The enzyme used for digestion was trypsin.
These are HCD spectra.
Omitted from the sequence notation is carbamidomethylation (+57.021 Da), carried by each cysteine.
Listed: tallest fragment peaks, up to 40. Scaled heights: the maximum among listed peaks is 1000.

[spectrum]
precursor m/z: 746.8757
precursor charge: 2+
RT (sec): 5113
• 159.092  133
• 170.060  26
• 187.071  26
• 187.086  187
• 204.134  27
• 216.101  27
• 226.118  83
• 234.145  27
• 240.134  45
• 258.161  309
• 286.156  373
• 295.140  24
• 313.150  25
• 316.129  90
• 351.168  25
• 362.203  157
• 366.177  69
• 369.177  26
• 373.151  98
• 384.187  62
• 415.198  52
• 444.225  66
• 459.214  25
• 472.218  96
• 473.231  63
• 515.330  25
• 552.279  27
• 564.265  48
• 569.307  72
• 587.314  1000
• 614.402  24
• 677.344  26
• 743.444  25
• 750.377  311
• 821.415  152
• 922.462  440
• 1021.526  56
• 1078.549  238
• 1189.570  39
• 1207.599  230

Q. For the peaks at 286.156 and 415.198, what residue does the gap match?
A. The spacing comes out at 129.042. That corresponds to glutamate (E), residue mass 129.043.

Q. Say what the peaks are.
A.
imm W	159.092
int. EG	187.071
y2	204.134
int. PQ	226.118
a2	258.161
b2	286.156
int. PQS-H2O	295.140
int. PQS	313.150
int. WE	316.129
y4	362.203
int. WEG	373.151
int. PQSA	384.187
b3	415.198
a4	444.225
b4	472.218
y5-NH3	473.231
y6-H2O	569.307
y6	587.314
y7	750.377
y8	821.415
y9	922.462
y10	1021.526
y11	1078.549
y12	1207.599

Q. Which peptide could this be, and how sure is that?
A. VWEGVTAYPQSAGK, probability 0.99

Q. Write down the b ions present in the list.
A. b2, b3 and b4.